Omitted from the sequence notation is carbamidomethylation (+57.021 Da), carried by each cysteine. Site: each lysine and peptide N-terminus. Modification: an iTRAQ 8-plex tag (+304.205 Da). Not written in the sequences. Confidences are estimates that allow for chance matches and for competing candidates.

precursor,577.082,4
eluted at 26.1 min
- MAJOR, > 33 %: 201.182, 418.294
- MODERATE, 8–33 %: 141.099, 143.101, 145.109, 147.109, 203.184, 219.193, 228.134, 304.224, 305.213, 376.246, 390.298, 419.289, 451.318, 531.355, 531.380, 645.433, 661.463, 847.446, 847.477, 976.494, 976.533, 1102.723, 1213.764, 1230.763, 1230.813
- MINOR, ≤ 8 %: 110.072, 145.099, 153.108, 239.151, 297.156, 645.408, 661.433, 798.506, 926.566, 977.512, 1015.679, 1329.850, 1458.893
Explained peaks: y(1) at 451.318 | y(3) at 661.463 | y(6) at 1015.679 | y(7) at 1102.723 | y(8) at 1230.763 | y(9) at 1329.850 | y(10) at 1458.893 | b(1) at 418.294 | b(2) at 531.380 | b(3) at 645.433 | b(5) at 847.477 | b(6) at 976.533 | y(8)-NH3 at 1213.764 | a(1) at 390.298 | int. IN at 228.134 | whole tag at 305.213
Top candidate: IINSDEVQSVVRPIK - high, 99%
Modified residues: only the fixed ones
Molecular formula: C88[13C]14H177N27[15N]2O30
Intensity explained: 57%
Bond coverage: 10 of 14
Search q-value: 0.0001
Order not fixed by the main ion series: S4-D5, V10-R12, P13-I14

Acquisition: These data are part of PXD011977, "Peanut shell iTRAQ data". The biological source of the sample is Arachis hypogaea. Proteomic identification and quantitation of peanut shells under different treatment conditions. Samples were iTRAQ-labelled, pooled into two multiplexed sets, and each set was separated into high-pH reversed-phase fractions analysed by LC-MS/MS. Sample conditions: run type: fraction series; material: shell; extract: high-pH reversed-phase peptide fraction; itraq channels: mixed treatment conditions. Digestion protease: trypsin. The instrument used was TripleTOF 5600.